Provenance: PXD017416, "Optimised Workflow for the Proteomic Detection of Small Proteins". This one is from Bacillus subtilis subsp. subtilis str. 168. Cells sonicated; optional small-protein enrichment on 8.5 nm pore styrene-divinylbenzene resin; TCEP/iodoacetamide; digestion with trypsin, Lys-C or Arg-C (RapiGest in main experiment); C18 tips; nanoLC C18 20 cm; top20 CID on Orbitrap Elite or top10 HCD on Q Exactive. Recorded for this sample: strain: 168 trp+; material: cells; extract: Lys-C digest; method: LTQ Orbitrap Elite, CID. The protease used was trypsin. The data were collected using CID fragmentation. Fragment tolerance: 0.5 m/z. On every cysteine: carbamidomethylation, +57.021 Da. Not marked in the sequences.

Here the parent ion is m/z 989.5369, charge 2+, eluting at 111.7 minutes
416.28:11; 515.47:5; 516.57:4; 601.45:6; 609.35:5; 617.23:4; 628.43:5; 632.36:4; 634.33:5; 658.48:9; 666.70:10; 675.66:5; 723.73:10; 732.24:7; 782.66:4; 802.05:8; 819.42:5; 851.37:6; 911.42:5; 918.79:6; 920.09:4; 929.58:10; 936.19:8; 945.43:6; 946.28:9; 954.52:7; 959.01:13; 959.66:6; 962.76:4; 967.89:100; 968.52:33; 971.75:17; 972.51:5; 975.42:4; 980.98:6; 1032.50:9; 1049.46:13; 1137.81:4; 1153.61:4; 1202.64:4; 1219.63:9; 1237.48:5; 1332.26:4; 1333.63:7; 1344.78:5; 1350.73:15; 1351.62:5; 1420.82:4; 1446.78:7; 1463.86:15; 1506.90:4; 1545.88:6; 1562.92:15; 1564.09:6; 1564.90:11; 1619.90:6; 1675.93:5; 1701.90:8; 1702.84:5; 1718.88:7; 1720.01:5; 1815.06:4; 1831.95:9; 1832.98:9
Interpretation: (+43.01)-VRDGYGQTESTLLVGVLK 80%
Measured neutral mass: 1977.059 Da
Interpreted peaks: [(416.28, "y(4)"), (515.47, "y(5)"), (617.23, "b(5)-NH3"), (628.43, "y(6)"), (634.33, "b(5)"), (819.42, "b(7)"), (929.58, "y(9)"), (1032.50, "b(9)-NH3"), (1049.46, "b(9)"), (1219.63, "b(11)-H2O"), (1237.48, "b(11)"), (1333.63, "b(12)-NH3"), (1344.78, "y(13)"), (1350.73, "b(12)"), (1351.62, "b(12)+i"), (1446.78, "b(13)-NH3"), (1463.86, "b(13)"), (1545.88, "b(14)-NH3"), (1562.92, "b(14)"), (1564.09, "b(14)+i"), (1564.90, "y(15)"), (1619.90, "b(15)"), (1701.90, "b(16)-NH3"), (1702.84, "b(16)-NH3+i"), (1718.88, "b(16)"), (1720.01, "b(16)+i"), (1815.06, "b(17)-NH3"), (1831.95, "b(17)"), (1832.98, "b(17)+i")]